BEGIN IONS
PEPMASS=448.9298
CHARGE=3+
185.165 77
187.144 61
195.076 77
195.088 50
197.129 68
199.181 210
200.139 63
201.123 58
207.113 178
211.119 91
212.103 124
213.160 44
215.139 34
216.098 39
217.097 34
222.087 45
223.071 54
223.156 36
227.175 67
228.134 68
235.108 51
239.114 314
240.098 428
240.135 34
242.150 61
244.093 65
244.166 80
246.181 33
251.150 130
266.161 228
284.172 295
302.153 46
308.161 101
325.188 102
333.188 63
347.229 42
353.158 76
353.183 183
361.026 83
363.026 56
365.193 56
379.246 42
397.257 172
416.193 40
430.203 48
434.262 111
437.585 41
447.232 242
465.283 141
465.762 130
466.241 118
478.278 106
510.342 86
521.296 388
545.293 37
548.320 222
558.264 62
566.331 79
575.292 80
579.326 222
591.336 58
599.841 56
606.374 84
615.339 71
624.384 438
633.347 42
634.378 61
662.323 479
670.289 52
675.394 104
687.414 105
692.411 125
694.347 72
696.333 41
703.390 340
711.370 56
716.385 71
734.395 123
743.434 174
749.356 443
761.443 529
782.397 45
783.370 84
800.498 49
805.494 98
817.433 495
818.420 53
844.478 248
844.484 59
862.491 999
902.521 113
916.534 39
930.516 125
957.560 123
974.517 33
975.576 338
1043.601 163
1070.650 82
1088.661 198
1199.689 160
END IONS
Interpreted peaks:
| m/z | ion |
|---|---|
| 187.14 | internal IT-CO |
| 197.13 | internal IT-H2O |
| 199.18 | internal LI-CO |
| 200.14 | internal NI-CO |
| 215.14 | internal IT |
| 223.16 | internal LH-CO |
| 227.18 | internal LI |
| 228.13 | internal NI |
| 239.11 | b2-H2O |
| 240.10 | b2-NH3 |
| 242.15 | internal QL |
| 251.15 | internal LH |
| 266.16 | y2-H2O |
| 284.17 | y2 |
| 353.16 | internal THN |
| 353.18 | b3-NH3 |
| 365.19 | internal HNI |
| 379.25 | y3-H2O |
| 397.26 | y3 |
| 465.28 | b4-H2O |
| 465.76 | b8-H2O²⁺ |
| 466.24 | internal ITHN |
| 478.28 | internal HNIL |
| 510.34 | y4 |
| 566.33 | b5-H2O |
| 599.84 | b10²⁺ |
| 624.38 | y5 |
| 703.39 | b6-H2O |
| 761.44 | y6 |
| 817.43 | b7-H2O |
| 818.42 | b7-NH3 |
| 844.48 | y7-H2O |
| 862.49 | y7 |
| 930.52 | b8-H2O |
| 957.56 | y8-H2O |
| 975.58 | y8 |
| 1043.60 | b9-H2O |
| 1070.65 | y9-H2O |
| 1088.66 | y9 |
| 1199.69 | y10-NH3 |
Putative IDs:
1. QQLITHNILHK	0.99
Modified residues: none
Chemical formula: C60H101N19O16
Calculated monoisotopic mass: 1343.7674 Da
Matched intensity: 57%

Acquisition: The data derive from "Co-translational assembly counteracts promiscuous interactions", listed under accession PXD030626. The sample originates from Saccharomyces cerevisiae. Conditions of this sample: material: affinity pull-down eluate. Enzymatic digestion was performed using trypsin. Spectra from Orbitrap Fusion Lumos. These are deconvoluted peaks, so an ion of higher charge, the precursor included, can appear at its 1+ m/z.